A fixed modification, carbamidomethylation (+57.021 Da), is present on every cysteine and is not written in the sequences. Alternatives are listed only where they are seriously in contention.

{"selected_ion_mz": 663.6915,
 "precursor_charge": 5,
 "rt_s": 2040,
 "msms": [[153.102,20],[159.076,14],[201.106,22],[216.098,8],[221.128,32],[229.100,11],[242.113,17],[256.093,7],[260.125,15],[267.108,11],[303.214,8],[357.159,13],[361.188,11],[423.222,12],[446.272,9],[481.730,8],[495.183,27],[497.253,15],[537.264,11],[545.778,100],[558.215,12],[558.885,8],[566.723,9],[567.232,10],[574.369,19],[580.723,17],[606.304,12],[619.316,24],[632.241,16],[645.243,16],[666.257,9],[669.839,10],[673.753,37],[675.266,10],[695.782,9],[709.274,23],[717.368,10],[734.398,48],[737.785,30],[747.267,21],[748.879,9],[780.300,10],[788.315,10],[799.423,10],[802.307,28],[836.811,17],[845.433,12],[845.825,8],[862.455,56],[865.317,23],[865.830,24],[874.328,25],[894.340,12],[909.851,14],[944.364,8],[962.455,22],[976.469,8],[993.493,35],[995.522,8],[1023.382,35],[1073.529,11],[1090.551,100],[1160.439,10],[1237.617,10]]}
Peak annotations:
303.214,y2+
574.369,y5+
734.398,y6+
862.455,y7+
993.493,y8+
497.253,y8++
1090.551,y9+
545.778,y9++
1237.617,y10+
619.316,y10++
669.839,y11++
748.879,y13++
495.183,b4+
632.241,b5+
747.267,b6+
894.340,b7+
1023.382,b8+
1160.439,b9+
580.723,b9++
645.243,b10++
673.753,b11++
709.274,b12++
737.785,b13++
802.307,b14++
845.825,b15++
874.328,b16++
909.851,b17++
717.368,y6-NH3+
845.433,y7-NH3+
423.222,y7-NH3++
976.469,y8-NH3+
1073.529,y9-NH3+
537.264,y9-NH3++
836.811,b15-H2O++
944.364,b18-H2O++
159.076,int AS
201.106,int PM-CO
216.098,int SGA
229.100,int PM
242.113,int SAT-H2O
260.125,int SAT
267.108,int EH
357.159,int PMQ
Peptide call: [Acetyl]-ADEHHDFEHEGAGESGASATFPMQCSALRK, very high, 99%
Mods: acetylation on the N-terminus; Chemical formula: C138H204N42O50S2; Theoretical neutral mass: 3313.4153 Da; Precursor error: +1.8 ppm; Bonds covered: 22 of 29; Protein match: Eukaryotic translation initiation factor 5A (MMYC01_200970, A0A175WEQ5); Protein positions: 2-31; Residues the ladder does not order: A1-H4, S18-A19, S26-L28, R29-K30

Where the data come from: The sample under study is from Madurella mycetomatis. Mycelia grown 7 days in iron-deplete medium, ground in liquid nitrogen, SDS lysis, FASP tryptic digest; 250 ng peptides on Dionex RSLCnano with Q Exactive, 2 h 13 min gradient, Top15 DDA; Proteome Discoverer search. Sample conditions: strain: MM55; material: mycelia; treatment: iron limitation; time: 7 days; medium: iron-deplete yeast nitrogen base with glucose and glutamine, pH 6.5; extract: SDS lysate, FASP tryptic digest. Enzyme used for proteolysis: trypsin. Note that the data were acquired on Q Exactive with HCD fragmentation.